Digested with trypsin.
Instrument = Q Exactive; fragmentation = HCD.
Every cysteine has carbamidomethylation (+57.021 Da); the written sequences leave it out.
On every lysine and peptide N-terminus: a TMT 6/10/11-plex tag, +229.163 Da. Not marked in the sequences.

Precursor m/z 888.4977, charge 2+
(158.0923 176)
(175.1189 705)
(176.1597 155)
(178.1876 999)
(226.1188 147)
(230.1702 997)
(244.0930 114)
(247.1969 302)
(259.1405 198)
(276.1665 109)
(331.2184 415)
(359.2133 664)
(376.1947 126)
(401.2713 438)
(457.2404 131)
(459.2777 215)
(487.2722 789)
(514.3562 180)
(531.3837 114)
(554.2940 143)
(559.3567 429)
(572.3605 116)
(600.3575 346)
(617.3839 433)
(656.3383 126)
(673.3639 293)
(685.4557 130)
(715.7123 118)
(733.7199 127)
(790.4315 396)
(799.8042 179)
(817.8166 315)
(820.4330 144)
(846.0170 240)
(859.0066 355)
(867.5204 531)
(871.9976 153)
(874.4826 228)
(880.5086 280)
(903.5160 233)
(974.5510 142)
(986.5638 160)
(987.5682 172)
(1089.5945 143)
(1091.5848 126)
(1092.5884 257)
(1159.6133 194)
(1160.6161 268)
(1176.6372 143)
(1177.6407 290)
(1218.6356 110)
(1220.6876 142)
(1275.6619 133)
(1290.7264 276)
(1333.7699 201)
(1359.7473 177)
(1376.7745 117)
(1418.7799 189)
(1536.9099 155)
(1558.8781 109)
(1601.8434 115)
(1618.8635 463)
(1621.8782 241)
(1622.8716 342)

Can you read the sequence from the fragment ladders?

The precursor is at m/z 888.4977, its charge is 2+, and its neutral mass is 1774.981 Da.

The y-ion series, read from the C-terminus, with a start of 19.018 (water plus a proton):
y1 175.1189: +156.1011 = R
y2 276.1665: +101.0476 = T
y ion 559.3567: +283.1902 = a stretch of undetermined residues
y ion 986.5638: +427.2071 = a stretch of undetermined residues
y ion 1176.6372: +190.0734 = W(+3.99)
Whole peptide (MH+) minus the last y ion: 599.35 = a stretch of undetermined residues

From a start of one proton (1.007), the b ions read from the N-terminal end:
b1 359.2133: +358.2060 = E with the terminal +229.16
b2 487.2722: +128.0589 = Q
b3 600.3575: +113.0853 = L/I
b4 790.4315: +190.0740 = W(+3.99)
b5 903.5160: +113.0845 = L/I
b6 974.5510: +71.0350 = A

Between the cleavages of b 974.5510 and y 559.3567, by the precursor mass: 243.09 = a gap, perhaps D + Q, or E + N, or G + W

Partial sequence: EQLW(+3.99)LA<gap 243.09><gap 283.1902>TR. Each L may be isoleucine.

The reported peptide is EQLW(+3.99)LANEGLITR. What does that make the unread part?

243.09: NE, 243.086 by calculation
283.1902: GLI, 283.190 by calculation
Peptide mass: 1774.978 Da (calculated).

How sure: 90%
Fragment assignments: {"158.0923": "y1-NH3", "175.1189": "y1", "230.1702": "whole tag", "259.1405": "y2-NH3", "276.1665": "y2", "331.2184": "a1", "359.2133": "b1", "459.2777": "a2", "487.2722": "b2", "559.3567": "y5", "572.3605": "a3", "600.3575": "b3", "790.4315": "b4", "903.5160": "b5", "974.5510": "b6", "986.5638": "y9", "987.5682": "y9 isotope", "1159.6133": "y10-NH3", "1160.6161": "y10-NH3 isotope", "1176.6372": "y10"}